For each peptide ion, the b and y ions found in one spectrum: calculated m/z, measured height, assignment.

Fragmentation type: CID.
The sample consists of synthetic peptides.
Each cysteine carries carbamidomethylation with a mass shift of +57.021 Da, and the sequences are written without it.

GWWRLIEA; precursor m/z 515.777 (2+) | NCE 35
ion 219.098: 160 <y2>
ion 244.108: 80 <b2>
ion 332.182: 40 <y3>
ion 350.190: 10 <b5++>
ion 394.227: 10 <y6++>
ion 406.732: 110 <b6++>
ion 430.187: 30 <b3>
ion 445.266: 30 <y4>
ion 471.253: 999 <b7++>
ion 487.266: 100 <y7++>
ion 586.288: 50 <b4>
ion 601.367: 50 <y5>
ion 699.373: 90 <b5>
ion 787.446: 210 <y6>
ion 812.457: 819 <b6>
ion 941.499: 60 <b7>

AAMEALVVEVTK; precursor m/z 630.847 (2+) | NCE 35
ion 248.160: 110 <y2>
ion 274.122: 50 <b3>
ion 347.229: 210 <y3>
ion 403.165: 150 <b4>
ion 429.768: 20 <y8++>
ion 474.202: 340 <b5>
ion 476.271: 999 <y4>
ion 494.290: 20 <y9++>
ion 559.810: 869 <y10++>
ion 575.340: 929 <y5>
ion 587.286: 679 <b6>
ion 595.328: 40 <y11++>
ion 674.408: 909 <y6>
ion 686.354: 689 <b7>
ion 785.423: 829 <b8>
ion 787.492: 679 <y7>
ion 858.529: 460 <y8>
ion 914.465: 260 <b9>
ion 987.572: 270 <y9>
ion 1013.534: 220 <b10>
ion 1114.581: 170 <b11>
ion 1118.613: 110 <y10>

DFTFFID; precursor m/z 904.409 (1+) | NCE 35
ion 364.150: 10 <b3>
ion 394.197: 20 <y3>
ion 511.219: 30 <b4>
ion 541.266: 40 <y4>
ion 642.313: 60 <y5>
ion 658.287: 440 <b5>
ion 771.371: 999 <b6>
ion 789.382: 60 <y6>

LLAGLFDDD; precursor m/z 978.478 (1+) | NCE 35
ion 355.234: 90 <b4>
ion 364.099: 30 <y3>
ion 468.318: 290 <b5>
ion 511.167: 190 <y4>
ion 615.386: 400 <b6>
ion 624.251: 70 <y5>
ion 681.273: 310 <y6>
ion 730.413: 420 <b7>
ion 752.310: 999 <y7>
ion 845.440: 719 <b8>
ion 865.394: 210 <y8>

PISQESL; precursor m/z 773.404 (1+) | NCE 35
ion 298.176: 80 <b3>
ion 348.177: 70 <y3>
ion 426.235: 230 <b4>
ion 476.235: 70 <y4>
ion 555.277: 999 <b5>
ion 563.267: 330 <y5>
ion 642.309: 659 <b6>
ion 676.351: 30 <y6>

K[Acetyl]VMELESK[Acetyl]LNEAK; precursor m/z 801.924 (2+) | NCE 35
ion 270.181: 190 <b2>
ion 347.193: 80 <y3>
ion 372.716: 20 <y6++>
ion 401.222: 150 <b3>
ion 461.235: 340 <y4>
ion 530.264: 200 <b4>
ion 574.320: 360 <y5>
ion 643.348: 320 <b5>
ion 667.337: 60 <y11++>
ion 693.353: 30 <b11++>
ion 728.871: 20 <b12++>
ion 744.425: 200 <y6>
ion 772.391: 370 <b6>
ion 831.457: 679 <y7>
ion 859.423: 70 <b7>
ion 960.500: 859 <y8>
ion 1029.529: 220 <b8>
ion 1073.584: 500 <y9>
ion 1142.613: 320 <b9>
ion 1202.626: 420 <y10>
ion 1256.656: 130 <b10>
ion 1333.667: 999 <y11>
ion 1385.698: 180 <b11>
ion 1432.735: 30 <y12>
ion 1456.735: 110 <b12>

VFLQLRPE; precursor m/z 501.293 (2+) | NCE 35
ion 245.113: 819 <y2>
ion 247.144: 490 <b2>
ion 360.228: 190 <b3>
ion 378.224: 450 <y6++>
ion 379.240: 30 <b6++>
ion 401.214: 390 <y3>
ion 427.766: 30 <b7++>
ion 451.758: 130 <y7++>
ion 488.287: 170 <b4>
ion 514.298: 480 <y4>
ion 601.371: 190 <b5>
ion 642.357: 500 <y5>
ion 755.441: 839 <y6>
ion 757.472: 999 <b6>
ion 854.525: 10 <b7>
ion 902.509: 40 <y7>

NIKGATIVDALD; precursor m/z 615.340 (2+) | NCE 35
ion 228.134: 20 <b2>
ion 247.129: 70 <y2>
ion 318.166: 20 <y3>
ion 356.229: 20 <b3>
ion 399.248: 60 <b8++>
ion 433.193: 100 <y4>
ion 456.761: 270 <b9++>
ion 484.288: 80 <b5>
ion 492.280: 669 <b10++>
ion 501.777: 20 <y10++>
ion 532.261: 120 <y5>
ion 548.822: 999 <b11++>
ion 558.319: 40 <y11++>
ion 585.336: 60 <b6>
ion 645.345: 30 <y6>
ion 698.420: 160 <b7>
ion 746.393: 40 <y7>
ion 797.488: 230 <b8>
ion 874.452: 30 <y9>
ion 912.515: 80 <b9>
ion 983.552: 539 <b10>
ion 1002.547: 80 <y10>

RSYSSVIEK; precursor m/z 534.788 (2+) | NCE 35
ion 276.155: 200 <y2>
ion 331.690: 40 <y6++>
ion 340.672: 20 <b6++>
ion 389.239: 160 <y3>
ion 397.214: 20 <b7++>
ion 407.204: 20 <b3>
ion 488.308: 30 <y4>
ion 494.236: 30 <b4>
ion 575.340: 20 <y5>
ion 581.268: 90 <b5>
ion 662.372: 30 <y6>
ion 680.336: 639 <b6>
ion 793.420: 999 <b7>
ion 825.435: 20 <y7>
ion 912.467: 60 <y8>
ion 922.463: 699 <b8>